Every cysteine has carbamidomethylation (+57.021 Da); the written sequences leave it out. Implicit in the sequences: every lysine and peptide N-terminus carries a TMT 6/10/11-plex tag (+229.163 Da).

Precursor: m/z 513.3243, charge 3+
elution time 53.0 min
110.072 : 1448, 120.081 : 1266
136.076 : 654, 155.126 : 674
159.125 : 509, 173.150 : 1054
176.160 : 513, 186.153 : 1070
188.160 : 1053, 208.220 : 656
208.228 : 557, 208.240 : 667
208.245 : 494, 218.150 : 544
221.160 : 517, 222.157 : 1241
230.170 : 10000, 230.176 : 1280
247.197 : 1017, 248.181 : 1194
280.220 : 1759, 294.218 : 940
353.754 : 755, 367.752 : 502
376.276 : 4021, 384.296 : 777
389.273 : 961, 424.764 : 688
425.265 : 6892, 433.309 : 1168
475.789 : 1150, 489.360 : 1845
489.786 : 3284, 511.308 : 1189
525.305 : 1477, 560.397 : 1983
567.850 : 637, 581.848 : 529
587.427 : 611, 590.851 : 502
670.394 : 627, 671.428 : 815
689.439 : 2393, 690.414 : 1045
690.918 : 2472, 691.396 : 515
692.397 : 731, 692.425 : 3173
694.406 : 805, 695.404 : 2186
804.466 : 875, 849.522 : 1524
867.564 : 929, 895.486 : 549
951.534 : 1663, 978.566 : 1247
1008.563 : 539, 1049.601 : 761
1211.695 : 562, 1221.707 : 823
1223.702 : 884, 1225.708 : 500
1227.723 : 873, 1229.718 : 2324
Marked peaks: 120.08 (immonium F), 230.17 (whole tag), 294.22 (b1(2+)), 367.75 (b2(2+)), 376.28 (y1), 425.27 (b3(2+)), 489.36 (y2), 489.79 (b4(2+)), 525.31 (b5(2+)), 560.40 (y3), 581.85 (b6(2+)), 587.43 (b1), 671.43 (y4-H2O), 689.44 (y4), 804.47 (y5), 849.52 (b3), 951.53 (y6), 978.57 (b4), 1049.60 (b5)
First choice: KFDEALK
Estimated confidence: 99%
Could also be: none
Molecular formula: C63[13C]12H123N12[15N]3O18
Theoretical neutral mass: 1536.9484 Da
Explained intensity: 49%
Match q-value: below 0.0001
Source protein: ATP-dependent 6-phosphofructokinase, muscle type (PFKM, P08237)
Location: 366-372
Protein's organism: Homo sapiens
Neutral mass: 1536.951 Da

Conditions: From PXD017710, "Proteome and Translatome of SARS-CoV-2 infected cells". The origin of the sample is Homo sapiens. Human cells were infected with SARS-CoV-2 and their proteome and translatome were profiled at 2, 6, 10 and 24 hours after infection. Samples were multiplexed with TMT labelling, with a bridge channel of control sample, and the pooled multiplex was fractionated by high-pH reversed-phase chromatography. Sample conditions: run type: fraction series; material: cells; fraction: 6. Peptides were generated by digestion with trypsin. Instrument = Q Exactive HF; fragmentation = HCD.